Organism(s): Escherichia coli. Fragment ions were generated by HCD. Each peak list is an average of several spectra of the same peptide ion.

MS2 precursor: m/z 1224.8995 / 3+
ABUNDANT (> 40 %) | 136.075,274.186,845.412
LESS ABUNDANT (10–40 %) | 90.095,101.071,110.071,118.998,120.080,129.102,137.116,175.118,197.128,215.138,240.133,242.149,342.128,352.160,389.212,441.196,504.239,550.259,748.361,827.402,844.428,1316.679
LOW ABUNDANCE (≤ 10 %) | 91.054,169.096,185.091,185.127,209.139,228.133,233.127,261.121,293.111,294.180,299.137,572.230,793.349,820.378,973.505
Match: EIPDEVHVDPYLCTYYYEINN(deam)QKPPFN(deam)DVR
P(correct): 0.55
Competing matches: EIPDEVHVDPYLCTYYYEIN(deam)NQKPPFN(deam)DVR, probability 0.35
Protein: Periplasmic oligopeptide-binding protein OppA (oppA, P23843)
Position in protein: 285-314
Fragment annotation for the first candidate: 175.118 (y1); 274.186 (y2); 389.212 (y3); 504.239 (y4); 748.361 (y6); 845.412 (y7); 973.505 (y8); 820.378 (b7); 827.402 (y7-18); 215.138 (a2); 228.133 (internal-IN); 233.127 (internal-PY-28); 261.121 (internal-PY); 293.111 (internal-YE); 342.128 (internal-PDE); 352.160 (internal-HVD); 441.196 (internal-PDEV); 572.230 (internal-PPFN(deam)D); 101.071 (immonium Q); 110.071 (immonium H); 120.080 (immonium F); 136.075 (immonium Y)